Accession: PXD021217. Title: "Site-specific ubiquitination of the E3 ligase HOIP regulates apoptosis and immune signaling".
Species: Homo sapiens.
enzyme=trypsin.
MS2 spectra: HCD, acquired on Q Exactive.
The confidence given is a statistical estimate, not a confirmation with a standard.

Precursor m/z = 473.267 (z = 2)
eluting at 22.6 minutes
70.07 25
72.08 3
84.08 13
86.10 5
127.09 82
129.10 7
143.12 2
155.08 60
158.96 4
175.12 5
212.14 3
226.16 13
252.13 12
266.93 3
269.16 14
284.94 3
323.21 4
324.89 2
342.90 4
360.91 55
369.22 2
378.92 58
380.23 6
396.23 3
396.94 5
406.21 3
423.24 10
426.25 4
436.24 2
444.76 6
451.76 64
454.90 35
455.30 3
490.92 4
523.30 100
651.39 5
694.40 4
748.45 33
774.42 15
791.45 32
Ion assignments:
* 175.12 = y1
* 369.22 = y3
* 426.25 = y4
* 523.30 = y5
* 694.40 = y6
* 791.45 = y7
* 396.23 = y7++
* 444.76 = y8++
* 155.08 = b2
* 252.13 = b3
* 774.42 = y7-NH3
* 436.24 = y8-NH3++
* 406.21 = b4-NH3
* 127.09 = a2
* 269.16 = internal-PK[Carbamyl]
* 70.07 = imm. P
Peptide call: GPPK[Carbamyl]PGPPR
Match confidence: 0.90
Other candidates: none
Modifications: carbamylation on K4
Calculated mass: 944.5192 Da
Explained intensity: 52%
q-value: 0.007